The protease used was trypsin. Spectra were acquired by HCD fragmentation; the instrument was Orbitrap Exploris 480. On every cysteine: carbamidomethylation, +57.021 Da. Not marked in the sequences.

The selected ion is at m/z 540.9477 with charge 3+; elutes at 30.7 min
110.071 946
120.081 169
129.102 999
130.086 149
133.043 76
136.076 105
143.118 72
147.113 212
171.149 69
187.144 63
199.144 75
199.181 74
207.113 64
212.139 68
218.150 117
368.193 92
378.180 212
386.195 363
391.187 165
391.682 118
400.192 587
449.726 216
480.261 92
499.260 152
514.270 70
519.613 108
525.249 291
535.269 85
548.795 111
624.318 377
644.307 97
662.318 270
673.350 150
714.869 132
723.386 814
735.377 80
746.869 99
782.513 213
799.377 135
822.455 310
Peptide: KM[Oxidation]LDASHVVVFCAK
Reliability: very high
Modifications: oxidation on M2; Chemical formula: C71H117N19O20S2; Precursor mass error: +3.0 ppm; Share of listed intensity explained: 87%; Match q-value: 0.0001
Marked peaks:
110.071 946 imm. H
120.081 169 imm. F
129.102 999 y1-H2O
130.086 149 y1-NH3
133.043 76 imm. C(cam)
136.076 105 unassigned
143.118 72 unassigned
147.113 212 y1
171.149 69 internal VV-CO
187.144 63 unassigned
199.144 75 internal VV
199.181 74 unassigned
207.113 64 unassigned
212.139 68 b2-CH4SO
218.150 117 y2
368.193 92 unassigned
378.180 212 y3
386.195 363 unassigned
391.187 165 b7-H2O^2+
391.682 118 b7-NH3^2+
400.192 587 b7^2+
449.726 216 b8^2+
480.261 92 y8^2+
499.260 152 b9^2+
514.270 70 unassigned
519.613 108 parent-CH4SO^3+
525.249 291 y4
535.269 85 parent-NH3^3+
548.795 111 b10^2+
624.318 377 y5
644.307 97 b6-H2O
662.318 270 b6
673.350 150 y12^2+
714.869 132 y13-CH4SO^2+
723.386 814 y6
735.377 80 b7-CH4SO
746.869 99 y13^2+
782.513 213 unassigned
799.377 135 b7
822.455 310 y7